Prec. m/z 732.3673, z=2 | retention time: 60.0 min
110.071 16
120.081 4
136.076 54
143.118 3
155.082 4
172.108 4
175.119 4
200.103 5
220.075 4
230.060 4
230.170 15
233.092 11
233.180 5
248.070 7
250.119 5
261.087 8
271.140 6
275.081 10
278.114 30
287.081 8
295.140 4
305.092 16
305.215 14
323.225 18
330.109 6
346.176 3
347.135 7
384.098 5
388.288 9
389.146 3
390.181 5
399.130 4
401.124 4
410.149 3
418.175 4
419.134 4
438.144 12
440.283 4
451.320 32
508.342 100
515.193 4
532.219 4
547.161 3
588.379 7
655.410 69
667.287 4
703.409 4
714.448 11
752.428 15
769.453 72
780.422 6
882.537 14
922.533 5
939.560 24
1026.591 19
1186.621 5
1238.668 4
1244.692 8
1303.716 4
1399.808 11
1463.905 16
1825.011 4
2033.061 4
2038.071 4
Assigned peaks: 120.081 [Imm-F] | 136.076 [Imm-Y] | 220.075 [internal C[Carbamidomethyl]S-CO] | 230.060 [internal C[Carbamidomethyl]S-H2O] | 248.070 [internal C[Carbamidomethyl]S] | 250.119 [a(2)] | 261.087 [b(2)-NH3] | 275.081 [internal NC[Carbamidomethyl]] | 278.114 [b(2)] | 287.081 [internal C[Carbamidomethyl]SG-H2O] | 305.092 [internal C[Carbamidomethyl]SG] | 305.215 [cleaved tag] | 410.149 [a(3)] | 418.175 [internal C[Carbamidomethyl]SGL] | 419.134 [internal NC[Carbamidomethyl]SG] | 438.144 [b(3)] | 451.320 [y(1)] | 508.342 [y(2)] | 655.410 [y(3)] | 752.428 [y(4)-NH3] | 769.453 [y(4)] | 882.537 [y(5)] | 922.533 [y(6)-NH3] | 939.560 [y(6)] | 1026.591 [y(7)] | 1186.621 [y(8)]
Top hit: YNC[Carbamidomethyl]SGLNFGK[TMTpro]
Probability correct: 99%
Modifications: carbamidomethylation on C3 and a TMTpro tag on K10
Formula: C58[13C]7H99N15[15N]2O19S
Error: +0.1 ppm
Matched intensity: 69%
Backbone bonds with an ion: 8 of 9
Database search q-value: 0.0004
Observed mass: 1462.720 Da
Residues whose order the peaks leave open: Y1-N2

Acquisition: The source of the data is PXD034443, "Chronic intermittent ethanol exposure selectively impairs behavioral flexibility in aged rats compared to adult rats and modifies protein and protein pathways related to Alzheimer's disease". The sample derives from Rattus norvegicus. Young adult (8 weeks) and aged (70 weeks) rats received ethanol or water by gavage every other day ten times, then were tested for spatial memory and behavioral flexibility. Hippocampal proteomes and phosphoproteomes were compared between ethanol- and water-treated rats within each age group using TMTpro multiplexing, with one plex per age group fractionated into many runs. Conditions of this sample: material: hippocampus; time: young adult (8 weeks old at start); tmt mix: ethanol gavage and water gavage rats; fraction: 3. The proteins were cleaved with trypsin. MS/MS acquired on Q Exactive HF.